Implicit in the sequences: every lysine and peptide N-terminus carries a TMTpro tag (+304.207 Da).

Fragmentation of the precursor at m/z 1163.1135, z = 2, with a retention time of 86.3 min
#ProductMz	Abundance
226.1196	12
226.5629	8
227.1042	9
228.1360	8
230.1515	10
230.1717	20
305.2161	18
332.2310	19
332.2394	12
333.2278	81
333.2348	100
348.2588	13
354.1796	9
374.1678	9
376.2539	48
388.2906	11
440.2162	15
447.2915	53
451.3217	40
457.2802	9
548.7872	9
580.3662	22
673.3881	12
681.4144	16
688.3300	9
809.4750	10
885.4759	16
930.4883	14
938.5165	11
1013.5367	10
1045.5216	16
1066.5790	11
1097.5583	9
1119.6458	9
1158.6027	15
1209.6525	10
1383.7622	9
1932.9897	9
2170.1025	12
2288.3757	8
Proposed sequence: AAPEEQDLTQEQTEK
ID confidence: 99%
Other possibilities: none found
Precursor mass error: +5.7 ppm; Backbone bonds with an ion: 12 of 14; Species: Mus musculus
Explained peaks:
intact tag 305.2161
a(1) 348.2588
b(1) 376.2539
b(2) 447.2915
y(1) 451.3217
y(2) 580.3662
b(4) 673.3881
y(3) 681.4144
y(4) 809.4750
b(6) 930.4883
y(5) 938.5165
b(7) 1045.5216
y(6) 1066.5790
b(8) 1158.6027

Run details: The sample was obtained from Mus musculus. The sample: run type: fraction series; material: hippocampus; fraction: 15. Digested with trypsin. Peptides were fragmented with HCD and the spectra were recorded on Orbitrap Exploris 480.